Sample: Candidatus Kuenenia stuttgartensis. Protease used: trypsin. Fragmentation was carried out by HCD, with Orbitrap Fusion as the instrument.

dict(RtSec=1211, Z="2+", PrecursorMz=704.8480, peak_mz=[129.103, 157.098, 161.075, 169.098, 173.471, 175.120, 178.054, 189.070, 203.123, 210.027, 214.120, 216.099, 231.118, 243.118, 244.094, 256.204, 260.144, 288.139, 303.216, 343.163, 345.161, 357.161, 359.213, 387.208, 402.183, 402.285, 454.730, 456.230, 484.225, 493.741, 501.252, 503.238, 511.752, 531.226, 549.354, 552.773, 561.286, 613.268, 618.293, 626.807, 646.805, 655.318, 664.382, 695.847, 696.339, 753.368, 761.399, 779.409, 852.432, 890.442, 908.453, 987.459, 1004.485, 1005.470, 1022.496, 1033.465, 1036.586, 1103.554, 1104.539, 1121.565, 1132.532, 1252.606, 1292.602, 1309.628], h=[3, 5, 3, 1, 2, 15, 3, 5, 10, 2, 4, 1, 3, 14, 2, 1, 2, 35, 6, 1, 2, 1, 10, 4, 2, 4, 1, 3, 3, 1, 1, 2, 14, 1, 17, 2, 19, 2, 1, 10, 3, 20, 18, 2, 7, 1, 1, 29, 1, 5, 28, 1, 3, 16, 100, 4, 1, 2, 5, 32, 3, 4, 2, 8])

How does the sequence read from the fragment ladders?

The precursor ion at m/z 704.8480 carries charge 2+, so its neutral mass is 1407.681 Da.

Start at 19.018 (water plus a proton) and follow the y series from the C-terminus:
y1 175.120: +156.102 = R
y2 303.216: +128.096 = K
y3 402.285: +99.069 = V
y4 549.354: +147.069 = F
y5 664.382: +115.028 = D
y6 779.409: +115.027 = D
y7 908.453: +129.044 = E
y8 1022.496: +114.043 = N
y9 1121.565: +99.069 = V
y10 1252.606: +131.041 = M
y11 1309.628: +57.022 = G
Last y ion to MH+: 99.06 = V

For the b series, read from the N-terminus and start from a proton (1.007):
b(n) 157.098: +156.091 = tentatively R, or G + V, order unknown
b(n) 288.139: +131.041 = M
b(n) 387.208: +99.069 = V
b(n) 501.252: +114.044 = N

The match is VGMVNEDDFVKR (calculated mass 1407.682 Da).

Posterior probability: 99%
Annotation: 129.103: a2, 157.098: b2, 161.075: int GM-CO, 175.120: y1, 189.070: int GM, 203.123: int MV-CO, 214.120: int VN, 216.099: int NE-CO, 231.118: int MV, 244.094: int NE, 260.144: a3, 288.139: b3, 303.216: y2, 343.163: int VNE, 345.161: int MVN, 359.213: a4, 387.208: b4, 402.183: int GMVN, 402.285: y3, 454.730: y7 2+, 484.225: b5-NH3, 501.252: b5, 503.238: y8-NH3 2+, 511.752: y8 2+, 549.354: y4, 552.773: y9-NH3 2+, 561.286: y9 2+, 613.268: b6-NH3, 618.293: y10-NH3 2+, 626.807: y10 2+, 646.805: y11-NH3 2+, 655.318: y11 2+, 664.382: y5, 695.847: prec-H2O 2+, 696.339: prec-NH3 2+, 761.399: y6-H2O, 779.409: y6, 890.442: y7-H2O, 908.453: y7, 1004.485: y8-H2O, 1005.470: y8-NH3, 1022.496: y8, 1103.554: y9-H2O, 1104.539: y9-NH3, 1121.565: y9, 1252.606: y10, 1292.602: y11-NH3, 1309.628: y11